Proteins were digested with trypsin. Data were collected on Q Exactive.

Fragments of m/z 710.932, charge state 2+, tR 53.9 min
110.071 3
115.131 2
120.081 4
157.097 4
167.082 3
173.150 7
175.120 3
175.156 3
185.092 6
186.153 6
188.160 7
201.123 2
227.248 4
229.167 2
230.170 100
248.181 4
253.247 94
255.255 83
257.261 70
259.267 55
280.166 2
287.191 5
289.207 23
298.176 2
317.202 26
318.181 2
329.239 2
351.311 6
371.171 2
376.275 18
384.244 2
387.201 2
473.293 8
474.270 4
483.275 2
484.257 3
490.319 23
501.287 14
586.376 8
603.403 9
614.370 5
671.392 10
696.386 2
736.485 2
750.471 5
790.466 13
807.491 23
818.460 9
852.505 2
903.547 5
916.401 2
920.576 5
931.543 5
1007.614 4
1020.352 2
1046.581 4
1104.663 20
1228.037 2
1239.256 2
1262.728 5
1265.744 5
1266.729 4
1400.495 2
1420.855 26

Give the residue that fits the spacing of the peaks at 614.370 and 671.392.
A difference of 57.022 is observed; it matches glycine (G), residue mass 57.021.

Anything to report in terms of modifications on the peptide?
Yes, it has a TMT 6/10/11-plex tag on the N-terminus and a TMT 6/10/11-plex tag on K9.

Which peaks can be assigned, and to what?
y1	376.28
y2	490.32
y3	603.40
y4	750.47
y5	807.49
y6	920.58
y7	1007.61
y8	1104.66
b1	317.20
b3	501.29
b4	614.37
b5	671.39
b6	818.46
b7	931.54
y3-NH3	586.38
y5-NH3	790.47
y6-NH3	903.55
b3-H2O	483.28
a1	289.21
a3	473.29
precursor	1420.86
int. PSI-H2O	280.17
int. PSI	298.18
int. IGF	318.18
immonium F	120.08
intact tag	230.17

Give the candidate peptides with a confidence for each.
(+229.16)-SPSIGFINK(+229.16)
Confidence in the match: 0.99
Not ruled out: none